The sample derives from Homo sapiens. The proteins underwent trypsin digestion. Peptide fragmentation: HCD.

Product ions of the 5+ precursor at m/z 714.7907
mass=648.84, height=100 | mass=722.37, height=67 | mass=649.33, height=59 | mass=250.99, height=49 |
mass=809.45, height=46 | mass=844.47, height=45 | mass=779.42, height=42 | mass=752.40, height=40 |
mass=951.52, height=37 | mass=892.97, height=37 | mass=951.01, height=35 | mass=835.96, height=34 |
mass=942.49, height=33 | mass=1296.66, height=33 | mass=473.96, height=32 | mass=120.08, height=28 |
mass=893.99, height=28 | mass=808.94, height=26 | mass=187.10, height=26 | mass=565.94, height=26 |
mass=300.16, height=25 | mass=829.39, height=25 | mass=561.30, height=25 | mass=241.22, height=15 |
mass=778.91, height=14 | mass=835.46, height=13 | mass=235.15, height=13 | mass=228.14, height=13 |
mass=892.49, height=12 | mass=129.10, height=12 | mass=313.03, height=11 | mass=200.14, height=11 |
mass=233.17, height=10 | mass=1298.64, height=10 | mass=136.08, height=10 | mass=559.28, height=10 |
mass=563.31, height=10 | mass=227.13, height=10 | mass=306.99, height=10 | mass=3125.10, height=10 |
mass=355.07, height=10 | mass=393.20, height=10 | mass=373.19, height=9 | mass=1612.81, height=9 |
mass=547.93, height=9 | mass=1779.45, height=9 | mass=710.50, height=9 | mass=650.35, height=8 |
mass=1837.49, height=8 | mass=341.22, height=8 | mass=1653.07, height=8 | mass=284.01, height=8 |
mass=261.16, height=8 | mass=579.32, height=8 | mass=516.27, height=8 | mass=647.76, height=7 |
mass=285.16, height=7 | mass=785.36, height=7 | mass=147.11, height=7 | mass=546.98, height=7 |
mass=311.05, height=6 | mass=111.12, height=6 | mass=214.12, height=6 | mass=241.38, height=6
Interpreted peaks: y1 +K (147.11); y7 (829.39); y11 (1296.66); y11++ (648.84); y12++ +F (722.37); y13++ +I (778.91); y14++ +I (835.46); y15++ +N (892.49); b2++ +KK (129.10); b6 (710.50); b13++ (752.40); b14++ +L (808.94); b15++ +A (844.47); b15+++ (563.31); b16++ +V (893.99); b17++ +N (951.01); b15-NH3++ (835.96); b17-NH3++ (942.49); internal NL-CO (200.14); internal VN (214.12); internal NL (228.14); internal IF-CO (233.17); internal IF (261.16); internal AVN (285.16); internal DLA (300.16); internal NLL (341.22); imm(F) (120.08); imm(Y) (136.08); b14++ isotope (809.45)
Leading candidate: KKNLLLQYNSGEDLAVNIIFPEKIDMTTFSK
Confidence: 90%
Molecular formula: C162H261N39O49S | Monoisotopic mass: 3568.8851 Da | Share of listed intensity explained: 56% | Bond coverage: 12 of 30 | Protein: Protein delta homolog 1 (DLK1, P80370) | Protein positions: 346-376 | Organism: Homo sapiens | Observed mass: 3568.917 Da | Stretches of unproven order: N3-L6, Q7-D13, P21-I24, D25-S30